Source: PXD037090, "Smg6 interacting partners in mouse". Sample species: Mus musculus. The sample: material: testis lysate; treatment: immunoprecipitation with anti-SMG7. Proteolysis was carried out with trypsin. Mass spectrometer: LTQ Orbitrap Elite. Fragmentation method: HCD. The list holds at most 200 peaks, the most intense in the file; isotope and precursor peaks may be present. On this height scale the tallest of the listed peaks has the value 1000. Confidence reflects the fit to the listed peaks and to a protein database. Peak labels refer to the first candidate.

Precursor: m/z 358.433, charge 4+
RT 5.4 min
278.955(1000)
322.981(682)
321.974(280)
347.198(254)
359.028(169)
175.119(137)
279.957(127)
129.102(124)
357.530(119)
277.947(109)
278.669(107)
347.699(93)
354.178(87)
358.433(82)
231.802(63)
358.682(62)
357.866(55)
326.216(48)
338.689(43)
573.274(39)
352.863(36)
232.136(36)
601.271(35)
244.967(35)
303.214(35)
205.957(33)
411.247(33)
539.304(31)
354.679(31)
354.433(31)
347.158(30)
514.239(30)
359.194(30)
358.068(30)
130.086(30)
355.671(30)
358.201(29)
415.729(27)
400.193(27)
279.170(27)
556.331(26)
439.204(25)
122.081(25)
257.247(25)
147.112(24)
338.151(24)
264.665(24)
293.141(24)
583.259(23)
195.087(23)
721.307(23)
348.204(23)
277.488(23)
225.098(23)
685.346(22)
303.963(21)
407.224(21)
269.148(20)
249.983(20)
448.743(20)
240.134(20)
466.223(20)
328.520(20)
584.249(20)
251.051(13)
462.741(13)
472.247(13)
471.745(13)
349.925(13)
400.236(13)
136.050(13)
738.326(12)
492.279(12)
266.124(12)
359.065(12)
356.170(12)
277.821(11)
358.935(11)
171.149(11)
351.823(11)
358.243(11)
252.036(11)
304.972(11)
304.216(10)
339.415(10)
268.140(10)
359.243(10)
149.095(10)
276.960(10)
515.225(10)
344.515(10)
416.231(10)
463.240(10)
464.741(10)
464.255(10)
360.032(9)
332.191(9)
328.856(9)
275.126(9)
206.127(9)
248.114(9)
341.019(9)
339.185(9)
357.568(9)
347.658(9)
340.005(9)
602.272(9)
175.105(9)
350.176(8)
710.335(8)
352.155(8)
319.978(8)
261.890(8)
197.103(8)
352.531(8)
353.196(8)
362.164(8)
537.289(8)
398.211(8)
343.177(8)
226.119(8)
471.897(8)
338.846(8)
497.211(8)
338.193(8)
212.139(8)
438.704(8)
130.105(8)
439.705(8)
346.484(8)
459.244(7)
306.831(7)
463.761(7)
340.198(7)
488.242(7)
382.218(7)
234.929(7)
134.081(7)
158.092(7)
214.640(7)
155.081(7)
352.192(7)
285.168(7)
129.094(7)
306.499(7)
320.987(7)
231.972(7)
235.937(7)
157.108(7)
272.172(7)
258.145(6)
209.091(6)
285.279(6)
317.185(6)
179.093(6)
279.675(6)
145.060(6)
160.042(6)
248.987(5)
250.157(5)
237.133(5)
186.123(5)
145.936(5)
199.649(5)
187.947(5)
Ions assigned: 175.119 -> y1 +R | 214.640 -> y3++ +PR | 250.157 -> y4++ +A | 556.331 -> y5 +G | 278.669 -> y5++ | 347.198 -> y6++ +H | 231.802 -> y6+++ | 415.729 -> y7++ +H | 277.488 -> y7+++ | 459.244 -> y8++ +S | 306.499 -> y8+++ | 344.515 -> y9+++ +N | 285.168 -> b2 +QR | 400.193 -> b3 +D | 514.239 -> b4 +N | 601.271 -> b5 +S | 738.326 -> b6 +H | 157.108 -> y1-H2O | 158.092 -> y1-NH3 | 411.247 -> y3-NH3 | 206.127 -> y3-NH3++ | 539.304 -> y5-NH3 | 338.689 -> y6-NH3++ | 268.140 -> b2-NH3 | 134.081 -> b2-H2O++ | 497.211 -> b4-NH3 | 583.259 -> b5-H2O | 721.307 -> b6-NH3 | 573.274 -> a5 | 710.335 -> a6 | 354.178 -> p-NH3++++ | 358.433 -> p++++ | 226.119 -> internal GAP | 266.124 -> internal HGA | 382.218 -> internal GAPR | 232.136 -> y6+++ M+1 | 277.821 -> y7+++ M+1 | 279.170 -> y5++ M+1 | 306.831 -> y8+++ M+1 | 347.699 -> y6++ M+1 | 348.204 -> y6++ M+2 | 358.682 -> p++++ M+1 | 358.935 -> p++++ M+2 | 416.231 -> y7++ M+1 | 602.272 -> b5 M+1
First choice: QRDNSHHGAPRR
Confidence: 0.99
Other candidates: n/a
Modifications: none; Molecular formula: C56H91N27O18; Theoretical neutral mass: 1429.7035 Da; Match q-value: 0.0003; Protein match: Seipin (Bscl2, Q9Z2E9); Residues: 276-287; Taxon: Mus musculus; Order not fixed by the main ion series: Q1-R2, P10-R11